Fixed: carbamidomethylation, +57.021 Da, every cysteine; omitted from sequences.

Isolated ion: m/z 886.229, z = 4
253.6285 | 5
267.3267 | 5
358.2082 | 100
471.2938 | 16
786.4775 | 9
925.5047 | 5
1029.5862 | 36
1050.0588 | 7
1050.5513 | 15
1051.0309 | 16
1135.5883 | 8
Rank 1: YALNDACIKHNIPLIYAGAIGMLGSVTTIIPNK, probability 0.60
Identified fragments: {"y3 +PNK": 358.2082, "y4 +I": 471.2938, "y7 +TTI": 786.4775, "y10 +GSV": 1029.5862, "b19++": 1050.0588, "b19++ isotope": 1050.5513}

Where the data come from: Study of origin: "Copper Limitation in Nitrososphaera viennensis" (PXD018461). Organism of origin: Nitrososphaera viennensis EN76. The sample: strain: EN76; material: cells; treatment: copper limitation (TETA chelator); time: 13 days; extract: TRIzol protein extract. The peptides come from proteins digested with trypsin. Mass spectrometer used: Q Exactive Plus. These are deconvoluted peaks, so an ion of higher charge, the precursor included, can appear at its 1+ m/z.